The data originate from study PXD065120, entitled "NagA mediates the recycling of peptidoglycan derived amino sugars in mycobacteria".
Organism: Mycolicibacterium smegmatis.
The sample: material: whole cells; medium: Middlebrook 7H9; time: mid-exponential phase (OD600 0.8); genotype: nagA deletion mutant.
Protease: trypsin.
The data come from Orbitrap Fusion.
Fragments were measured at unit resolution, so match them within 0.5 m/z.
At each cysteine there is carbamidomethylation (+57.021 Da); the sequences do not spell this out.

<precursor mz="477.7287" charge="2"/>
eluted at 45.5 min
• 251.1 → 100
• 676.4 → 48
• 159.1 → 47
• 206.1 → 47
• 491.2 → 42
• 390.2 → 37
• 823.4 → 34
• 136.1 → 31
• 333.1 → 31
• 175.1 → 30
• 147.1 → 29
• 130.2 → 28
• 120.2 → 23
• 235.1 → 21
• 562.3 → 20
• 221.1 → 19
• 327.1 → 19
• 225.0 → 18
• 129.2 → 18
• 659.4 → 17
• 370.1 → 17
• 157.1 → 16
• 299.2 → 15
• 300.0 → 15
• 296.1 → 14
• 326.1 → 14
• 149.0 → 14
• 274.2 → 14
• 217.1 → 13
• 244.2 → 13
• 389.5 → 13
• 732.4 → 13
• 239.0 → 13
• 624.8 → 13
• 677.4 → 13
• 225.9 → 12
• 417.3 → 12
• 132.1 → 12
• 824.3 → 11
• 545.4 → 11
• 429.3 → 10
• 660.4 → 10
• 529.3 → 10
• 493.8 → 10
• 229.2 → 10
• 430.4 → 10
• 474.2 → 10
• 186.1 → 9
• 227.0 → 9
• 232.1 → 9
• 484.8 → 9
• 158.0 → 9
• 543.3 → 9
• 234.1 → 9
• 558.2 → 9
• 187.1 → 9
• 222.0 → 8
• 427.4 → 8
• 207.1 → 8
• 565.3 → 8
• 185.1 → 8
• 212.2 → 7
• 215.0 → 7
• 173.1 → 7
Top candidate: MFNATGWK (firm, 99%)
Mods: none | Chemical formula: C44H63N11O11S | Calculated mass: 953.4429 Da | Error: -0.1 ppm | Share of listed intensity explained: 37% | Bond coverage: 7 of 7 | From protein: PLP-dependent aminotransferases (MSMEG_5725, A0R470) | Location: 233-240 | Stretches of unproven order: none
Explained peaks: 147.1 (y1); 333.1 (y2); 390.2 (y3); 491.2 (y4); 562.3 (y5); 676.4 (y6); 823.4 (y7); 565.3 (b5); 251.1 (a2); 159.1 (imm W); 677.4 (y6 M+1); 824.3 (y7 M+1)